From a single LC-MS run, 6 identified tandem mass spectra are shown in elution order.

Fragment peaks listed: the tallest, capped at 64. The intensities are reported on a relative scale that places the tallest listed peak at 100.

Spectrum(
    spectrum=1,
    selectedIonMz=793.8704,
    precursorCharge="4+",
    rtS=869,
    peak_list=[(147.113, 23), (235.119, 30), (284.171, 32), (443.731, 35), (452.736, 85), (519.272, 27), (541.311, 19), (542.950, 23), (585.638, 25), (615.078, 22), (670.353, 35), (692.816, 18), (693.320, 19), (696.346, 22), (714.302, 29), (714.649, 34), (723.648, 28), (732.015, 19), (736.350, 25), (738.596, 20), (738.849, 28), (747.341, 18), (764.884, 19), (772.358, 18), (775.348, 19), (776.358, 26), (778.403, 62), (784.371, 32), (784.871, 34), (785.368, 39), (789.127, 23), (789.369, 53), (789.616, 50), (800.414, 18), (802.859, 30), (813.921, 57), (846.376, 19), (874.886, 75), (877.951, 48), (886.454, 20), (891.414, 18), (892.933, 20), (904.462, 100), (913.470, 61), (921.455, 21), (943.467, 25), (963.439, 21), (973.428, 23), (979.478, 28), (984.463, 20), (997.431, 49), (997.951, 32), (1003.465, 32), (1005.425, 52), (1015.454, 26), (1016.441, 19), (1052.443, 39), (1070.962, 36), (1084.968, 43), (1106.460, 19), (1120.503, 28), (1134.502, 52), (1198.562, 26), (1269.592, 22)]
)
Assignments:
y1 147.113
y2 284.171
y8-18^2+ 443.731
y8^2+ 452.736
y6 670.353
y13^2+ 696.346
b13-17^2+ 714.302
b20^3+ 723.648
y27^4+ 738.596
y27^4+ 13C 738.849
y14^2+ 764.884
p-18^4+ 789.127
p-17^4+ 789.369
p-17^4+ 13C 789.616
y8-18 886.454
y17^2+ 892.933
y8 904.462
y18^2+ 943.467
b27^3+ 963.439
y27^3+ 984.463
y28^3+ 1003.465
b19^2+ 1016.441
b9 1052.443
b20^2+ 1084.968
b21^2+ 1134.502
Putative peptide: YGPGYRDQDYATGQAHGHGHVPHTVGEHK picked at isotope +1 (prob. 0.99)
PTMs: none
Cleavages seen: 13 of 28
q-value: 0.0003
Protein match: AWPM-19-like family protein (At1g04560, O23029)
Protein positions: 149-177

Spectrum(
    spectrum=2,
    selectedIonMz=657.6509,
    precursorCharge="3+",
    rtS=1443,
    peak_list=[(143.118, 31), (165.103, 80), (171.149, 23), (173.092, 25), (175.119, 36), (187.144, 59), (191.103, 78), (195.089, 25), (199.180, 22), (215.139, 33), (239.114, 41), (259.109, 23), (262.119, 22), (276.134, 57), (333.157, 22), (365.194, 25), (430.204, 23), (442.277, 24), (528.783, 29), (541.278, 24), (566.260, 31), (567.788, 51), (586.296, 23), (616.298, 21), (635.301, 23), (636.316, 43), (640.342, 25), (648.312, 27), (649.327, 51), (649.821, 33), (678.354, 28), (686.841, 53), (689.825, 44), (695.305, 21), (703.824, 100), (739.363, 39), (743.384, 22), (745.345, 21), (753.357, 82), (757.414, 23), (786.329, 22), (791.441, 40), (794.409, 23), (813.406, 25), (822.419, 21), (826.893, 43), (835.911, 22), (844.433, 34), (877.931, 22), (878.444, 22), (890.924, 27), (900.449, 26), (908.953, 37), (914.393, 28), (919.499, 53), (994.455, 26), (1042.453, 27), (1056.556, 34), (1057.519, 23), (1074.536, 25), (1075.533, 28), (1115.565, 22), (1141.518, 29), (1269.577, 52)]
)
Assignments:
y2-18 173.092
y2 191.103
b2-17 259.109
b2 276.134
b3 333.157
int. VQH 365.194
b11^2+ 635.301
b12-17^2+ 695.305
b12^2+ 703.824
b13^2+ 753.357
b7 786.329
b14^2+ 826.893
b15^2+ 890.924
b8 914.393
b9 1042.453
b10 1141.518
b11 1269.577
Putative peptide: FQGMHGQQQVQHVFQTA (prob. 0.99)
PTMs: none
Precursor mass error: +4.6 ppm
Cleavages seen: 11 of 16
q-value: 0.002
Protein match: 2S seed storage protein 5 (SESA5, Q9FH31)
Protein positions: 127-143

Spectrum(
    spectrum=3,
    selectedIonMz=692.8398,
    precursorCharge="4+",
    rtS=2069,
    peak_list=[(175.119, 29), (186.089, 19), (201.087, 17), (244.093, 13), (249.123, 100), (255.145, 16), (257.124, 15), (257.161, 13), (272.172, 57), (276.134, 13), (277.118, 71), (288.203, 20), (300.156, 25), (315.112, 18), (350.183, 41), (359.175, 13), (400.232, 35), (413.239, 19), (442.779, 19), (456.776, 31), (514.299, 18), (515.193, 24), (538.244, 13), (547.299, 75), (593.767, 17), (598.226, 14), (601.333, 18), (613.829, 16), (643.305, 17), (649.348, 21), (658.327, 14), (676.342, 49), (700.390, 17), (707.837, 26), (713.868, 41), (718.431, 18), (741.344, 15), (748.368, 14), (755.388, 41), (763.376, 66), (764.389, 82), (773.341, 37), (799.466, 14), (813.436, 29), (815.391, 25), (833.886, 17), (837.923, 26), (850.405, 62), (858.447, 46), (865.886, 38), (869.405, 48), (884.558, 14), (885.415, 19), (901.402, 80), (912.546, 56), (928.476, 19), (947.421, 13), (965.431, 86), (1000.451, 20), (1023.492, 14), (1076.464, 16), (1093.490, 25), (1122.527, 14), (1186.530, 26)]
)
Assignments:
y1 175.119
int. AE 201.087
int. QD 244.093
int. TF 249.123
y2-17 255.145
y2 272.172
int. FQ 276.134
int. EF 277.118
int. PGC(cam) 315.112
int. GLMG 359.175
y3 400.232
b9^2+ 456.776
int. PGC(cam)AE 515.193
y9-18^2+ 538.244
y4 547.299
b12^2+ 613.829
b13^2+ 649.348
y5-18 658.327
y5 676.342
b7 700.390
b14^2+ 713.868
b15-18^2+ 755.388
y6 763.376
b15^2+ 764.389
b8 799.466
b16^2+ 837.923
y7 850.405
b9 912.546
y8-18 947.421
y8 965.431
y9-17 1076.464
y9 1093.490
Putative peptide: GRGLMGKVIPGC(cam)AETFQDSSEFQPR picked at isotope +1 (prob. 0.99)
PTMs: carbamidomethylation on C12
Cleavages seen: 16 of 24
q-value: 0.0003

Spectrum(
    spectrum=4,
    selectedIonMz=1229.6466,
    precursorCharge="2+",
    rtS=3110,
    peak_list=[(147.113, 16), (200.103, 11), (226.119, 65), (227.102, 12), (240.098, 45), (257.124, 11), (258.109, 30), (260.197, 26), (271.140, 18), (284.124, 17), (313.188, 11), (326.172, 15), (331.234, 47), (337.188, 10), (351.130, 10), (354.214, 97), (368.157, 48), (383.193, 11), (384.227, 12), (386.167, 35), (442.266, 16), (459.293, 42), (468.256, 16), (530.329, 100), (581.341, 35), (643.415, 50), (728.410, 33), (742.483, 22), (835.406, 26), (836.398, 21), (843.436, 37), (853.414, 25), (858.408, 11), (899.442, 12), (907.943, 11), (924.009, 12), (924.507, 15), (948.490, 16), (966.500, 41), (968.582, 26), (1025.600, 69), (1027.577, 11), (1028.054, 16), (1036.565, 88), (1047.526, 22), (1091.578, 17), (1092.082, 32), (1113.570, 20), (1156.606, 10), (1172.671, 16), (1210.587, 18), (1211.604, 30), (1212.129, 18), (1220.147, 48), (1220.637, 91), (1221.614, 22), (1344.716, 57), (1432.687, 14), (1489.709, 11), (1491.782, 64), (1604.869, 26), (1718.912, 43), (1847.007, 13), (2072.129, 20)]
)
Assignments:
y1 147.113
int. AQ 200.103
int. QP 226.119
int. PE 227.102
b2-18 240.098
int. QQ 257.124
b2 258.109
y2 260.197
int. AQA 271.140
int. GPE 284.124
int. IAQ 313.188
int. PEV 326.172
y3 331.234
int. PQK 354.214
b3-18 368.157
int. GPEV 383.193
int. IAQA 384.227
b3 386.167
y4-17 442.266
y4 459.293
int. PQKN 468.256
y5 530.329
int. PQKNI 581.341
y6 643.415
int. PQKNIF 728.410
y7 742.483
b7-18 835.406
b7-17 836.398
b7 853.414
b15^2+ 858.408
b16^2+ 907.943
y17^2+ 924.009
y17^2+ 13C 924.507
b8-18 948.490
b8 966.500
y9 968.582
y10 1025.600
y19-17^2+ 1028.054
y19^2+ 1036.565
y20-18^2+ 1091.578
y20-17^2+ 1092.082
b9 1113.570
y11 1172.671
b10-18 1210.587
p-18^2+ 1220.147
p-17^2+ 1220.637
y13 1344.716
b12 1432.687
b13 1489.709
y14 1491.782
y15 1604.869
y16 1718.912
y17 1847.007
y19 2072.129
Putative peptide: EQQPQKNIFN(deam)GFGPEVIAQALK picked at isotope +1 (prob. 0.90)
PTMs: deamidation on N10
Cleavages seen: 17 of 21

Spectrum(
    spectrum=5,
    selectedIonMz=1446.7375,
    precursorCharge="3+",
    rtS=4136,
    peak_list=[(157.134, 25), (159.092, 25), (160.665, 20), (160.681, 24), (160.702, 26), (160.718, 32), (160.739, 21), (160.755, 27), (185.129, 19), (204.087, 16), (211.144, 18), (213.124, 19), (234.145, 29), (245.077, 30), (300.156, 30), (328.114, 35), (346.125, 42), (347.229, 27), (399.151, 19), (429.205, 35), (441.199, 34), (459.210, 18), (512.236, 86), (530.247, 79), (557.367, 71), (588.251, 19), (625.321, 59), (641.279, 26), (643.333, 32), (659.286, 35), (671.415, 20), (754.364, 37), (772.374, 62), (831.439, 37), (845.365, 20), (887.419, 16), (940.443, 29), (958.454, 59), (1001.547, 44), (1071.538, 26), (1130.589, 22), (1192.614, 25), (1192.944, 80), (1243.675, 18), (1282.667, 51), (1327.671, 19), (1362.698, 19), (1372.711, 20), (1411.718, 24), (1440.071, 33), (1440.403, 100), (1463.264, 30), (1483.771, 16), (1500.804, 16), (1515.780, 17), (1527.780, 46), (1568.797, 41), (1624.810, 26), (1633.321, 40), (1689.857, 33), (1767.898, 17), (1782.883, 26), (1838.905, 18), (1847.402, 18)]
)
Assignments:
a2 157.134
immonium W 159.092
b2 185.129
int. PI 211.144
y2 234.145
int. DE 245.077
b3 300.156
int. DET-18 328.114
int. DET 346.125
y3 347.229
int. IDET 459.210
b5-18 512.236
b5 530.247
y5 557.367
b6-18 625.321
b6 643.333
y6 671.415
b7-18 754.364
b7 772.374
y7 831.439
b8-18 940.443
b8 958.454
y9 1001.547
b9 1071.538
y10 1130.589
y11 1243.675
y23^2+ 1362.698
y12 1372.711
y13 1500.804
y27^2+ 1568.797
y28-17^2+ 1624.810
y28^2+ 1633.321
y29^2+ 1689.857
y31-17^2+ 1838.905
Putative peptide: AIDETIEWIEGNQLAEVDEFEYKLKELEGIC(cam)NPIISK picked at isotope +2 (prob. 0.99)
PTMs: carbamidomethylation on C31
Cleavages seen: 19 of 36
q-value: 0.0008

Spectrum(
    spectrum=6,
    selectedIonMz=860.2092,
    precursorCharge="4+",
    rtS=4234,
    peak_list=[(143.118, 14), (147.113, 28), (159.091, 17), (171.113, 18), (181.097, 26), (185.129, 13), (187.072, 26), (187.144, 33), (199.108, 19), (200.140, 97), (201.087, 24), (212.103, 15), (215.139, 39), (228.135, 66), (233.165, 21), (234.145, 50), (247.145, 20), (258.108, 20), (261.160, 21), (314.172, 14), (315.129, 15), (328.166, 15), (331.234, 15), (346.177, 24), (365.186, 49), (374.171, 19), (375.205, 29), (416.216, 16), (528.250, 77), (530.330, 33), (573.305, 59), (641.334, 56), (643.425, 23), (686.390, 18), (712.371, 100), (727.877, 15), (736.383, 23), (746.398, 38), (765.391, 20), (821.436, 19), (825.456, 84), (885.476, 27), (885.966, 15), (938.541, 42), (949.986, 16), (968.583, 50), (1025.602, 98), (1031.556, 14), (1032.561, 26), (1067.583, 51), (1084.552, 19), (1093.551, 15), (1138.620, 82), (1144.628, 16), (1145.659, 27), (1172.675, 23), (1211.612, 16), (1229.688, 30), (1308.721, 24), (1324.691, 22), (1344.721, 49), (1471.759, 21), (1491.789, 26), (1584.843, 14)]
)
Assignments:
int. LG-28 143.118
y1 147.113
int. LG 171.113
int. LA 185.129
int. GE 187.072
a2 187.144
int. AE 201.087
b2 215.139
int. FL-28 233.165
y2 234.145
int. AGE 258.108
int. FL 261.160
int. LAE 314.172
int. GAGE 315.129
y3 365.186
b4 416.216
y4 528.250
y5 641.334
y6 712.371
b13-17^2+ 727.877
b13^2+ 736.383
b15^2+ 821.436
y7 825.456
y8 938.541
b18^2+ 949.986
y9 1067.583
y10 1138.620
b11 1211.612
y12 1308.721
b12 1324.691
b13 1471.759
b14 1584.843
Putative peptide: LTNSPLAEHTFLFLGAGEAGTGIAELIALYMSK picked at isotope +2 (prob. 0.99)
PTMs: none
Cleavages seen: 19 of 32
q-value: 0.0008

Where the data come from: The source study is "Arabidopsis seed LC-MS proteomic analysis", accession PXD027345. In terms of species, the sample is from Arabidopsis thaliana. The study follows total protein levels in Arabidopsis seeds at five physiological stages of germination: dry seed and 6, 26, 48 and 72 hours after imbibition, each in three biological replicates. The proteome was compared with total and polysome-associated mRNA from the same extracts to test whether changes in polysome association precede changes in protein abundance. Freeze-dried seeds extracted in Tris/sucrose/KCl/MgCl2 buffer with cycloheximide and chloramphenicol; chloroform/methanol precipitation; tryptic digest; Oasis HLB SPE cleanup; nanoAcquity 2-D UPLC coupled to Q Exactive HF. The sample: strain: Columbia-0; material: germinating seeds; genotype: wild type; extract: total protein, chloroform/methanol precipitation, tryptic digest. The sample was digested using trypsin. Acquisition details: instrument Q Exactive HF, fragmentation HCD.